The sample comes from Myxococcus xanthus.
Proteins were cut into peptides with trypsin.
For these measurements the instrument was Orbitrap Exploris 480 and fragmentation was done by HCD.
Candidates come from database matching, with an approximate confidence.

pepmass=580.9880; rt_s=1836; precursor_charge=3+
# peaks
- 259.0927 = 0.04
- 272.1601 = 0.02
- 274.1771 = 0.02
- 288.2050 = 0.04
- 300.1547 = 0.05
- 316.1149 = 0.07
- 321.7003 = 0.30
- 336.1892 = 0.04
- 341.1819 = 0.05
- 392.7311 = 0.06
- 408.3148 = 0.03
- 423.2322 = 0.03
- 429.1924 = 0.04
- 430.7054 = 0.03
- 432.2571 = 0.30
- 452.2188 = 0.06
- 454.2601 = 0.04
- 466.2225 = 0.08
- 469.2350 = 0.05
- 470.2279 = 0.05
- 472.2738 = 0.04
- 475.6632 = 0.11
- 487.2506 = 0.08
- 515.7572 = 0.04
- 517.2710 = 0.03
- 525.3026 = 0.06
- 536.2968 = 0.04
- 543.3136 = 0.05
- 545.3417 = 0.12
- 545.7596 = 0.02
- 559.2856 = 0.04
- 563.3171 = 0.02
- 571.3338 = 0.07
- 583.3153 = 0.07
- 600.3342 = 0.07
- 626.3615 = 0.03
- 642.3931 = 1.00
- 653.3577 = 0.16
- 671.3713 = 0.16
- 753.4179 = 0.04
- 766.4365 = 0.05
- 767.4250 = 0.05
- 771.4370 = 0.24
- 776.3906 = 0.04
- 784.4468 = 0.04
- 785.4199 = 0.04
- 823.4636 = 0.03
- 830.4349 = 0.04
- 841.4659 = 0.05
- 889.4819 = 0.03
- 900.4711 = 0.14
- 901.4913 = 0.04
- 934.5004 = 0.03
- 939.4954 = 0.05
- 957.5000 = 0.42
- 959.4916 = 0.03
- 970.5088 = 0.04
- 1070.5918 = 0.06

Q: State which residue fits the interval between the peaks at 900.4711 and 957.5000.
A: Peak-to-peak difference 57.0289; matches glycine (G), residue mass 57.0215.

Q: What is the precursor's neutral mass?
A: 1739.942 Da, from (m/z − 1.00728) × 3.

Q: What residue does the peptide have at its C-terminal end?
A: Residue: arginine (R).

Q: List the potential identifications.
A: QSGTLLALGEEPIGSLR, confident

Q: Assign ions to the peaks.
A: {"259.09": "int(EE)", "272.16": "int(GTL)", "288.21": "y2", "300.15": "int(LGE)", "316.11": "int(GEE)", "321.70": "y6^2+", "432.26": "y4", "469.24": "b5-H2O", "470.23": "b5-NH3", "487.25": "b5", "545.34": "y5", "583.32": "b6-NH3", "600.33": "b6", "642.39": "y6", "653.36": "b7-H2O", "671.37": "b7", "753.42": "y7-H2O", "766.44": "b8-H2O", "767.43": "b8-NH3", "771.44": "y7", "784.45": "b8", "823.46": "b9-H2O", "900.47": "y8", "939.50": "y9-H2O", "957.50": "y9", "970.51": "b10", "1070.59": "y10"}